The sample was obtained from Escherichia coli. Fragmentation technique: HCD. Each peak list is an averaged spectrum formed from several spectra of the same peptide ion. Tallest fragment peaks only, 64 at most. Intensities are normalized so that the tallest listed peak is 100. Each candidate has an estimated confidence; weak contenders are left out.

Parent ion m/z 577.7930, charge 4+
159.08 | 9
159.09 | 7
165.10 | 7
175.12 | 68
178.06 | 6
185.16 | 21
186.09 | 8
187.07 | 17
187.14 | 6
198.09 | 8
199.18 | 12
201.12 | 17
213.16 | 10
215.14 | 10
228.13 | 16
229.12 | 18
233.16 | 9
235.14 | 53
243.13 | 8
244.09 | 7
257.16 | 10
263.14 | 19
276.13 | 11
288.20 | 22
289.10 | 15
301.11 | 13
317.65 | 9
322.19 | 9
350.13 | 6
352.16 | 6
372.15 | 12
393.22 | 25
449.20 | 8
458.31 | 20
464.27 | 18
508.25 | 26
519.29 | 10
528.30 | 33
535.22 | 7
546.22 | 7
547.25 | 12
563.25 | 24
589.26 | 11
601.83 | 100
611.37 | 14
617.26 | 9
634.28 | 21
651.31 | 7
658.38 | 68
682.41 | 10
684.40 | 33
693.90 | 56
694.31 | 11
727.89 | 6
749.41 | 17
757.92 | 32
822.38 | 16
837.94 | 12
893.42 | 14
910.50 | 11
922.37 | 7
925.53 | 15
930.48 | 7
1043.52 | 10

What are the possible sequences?
VYGENAC[Carbamidomethyl]QALFQSRPEAIVR
Confidence: confident, 99%

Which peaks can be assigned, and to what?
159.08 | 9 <GE-CO internal>
159.09 | 7 <?>
165.10 | 7 <?>
175.12 | 68 <y1>
178.06 | 6 <?>
185.16 | 21 <IV-CO internal>
186.09 | 8 <NA internal>
187.07 | 17 <GE internal>
187.14 | 6 <?>
198.09 | 8 <?>
199.18 | 12 <?>
201.12 | 17 <?>
213.16 | 10 <IV internal>
215.14 | 10 <?>
228.13 | 16 <?>
229.12 | 18 <?>
233.16 | 9 <?>
235.14 | 53 <a2>
243.13 | 8 <?>
244.09 | 7 <EN internal>
257.16 | 10 <y2-NH3>
263.14 | 19 <b2>
276.13 | 11 <FQ internal>
288.20 | 22 <?>
289.10 | 15 <C[Carbamidomethyl]Q internal>
301.11 | 13 <GEN internal>
317.65 | 9 <?>
322.19 | 9 <?>
350.13 | 6 <YGE internal>
352.16 | 6 <?>
372.15 | 12 <GENA internal>
393.22 | 25 <?>
449.20 | 8 <b4>
458.31 | 20 <y4>
464.27 | 18 <y8(2+)>
508.25 | 26 <?>
519.29 | 10 <y9-H2O(2+)>
528.30 | 33 <y9(2+)>
535.22 | 7 <?>
546.22 | 7 <b5-NH3>
547.25 | 12 <?>
563.25 | 24 <b5>
589.26 | 11 <?>
601.83 | 100 <y10(2+)>
611.37 | 14 <?>
617.26 | 9 <b6-NH3>
634.28 | 21 <b6>
651.31 | 7 <?>
658.38 | 68 <y11(2+)>
682.41 | 10 <?>
684.40 | 33 <y6>
693.90 | 56 <y12(2+)>
694.31 | 11 <?>
727.89 | 6 <?>
749.41 | 17 <y13-NH3(2+)>
757.92 | 32 <y13(2+)>
822.38 | 16 <?>
837.94 | 12 <y14(2+)>
893.42 | 14 <?>
910.50 | 11 <?>
922.37 | 7 <b8>
925.53 | 15 <?>
930.48 | 7 <y16(2+)>
1043.52 | 10 <?>

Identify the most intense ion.
The signal at m/z 601.83 is annotated y10(2+): the last 10 residues (FQSRPEAIVR), charge 2+.

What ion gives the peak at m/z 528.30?
m/z 528.30 is due to y9(2+), that is, the last 9 residues (QSRPEAIVR), charge 2+.

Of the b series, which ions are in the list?
b2, b4, b5, b6 and b8.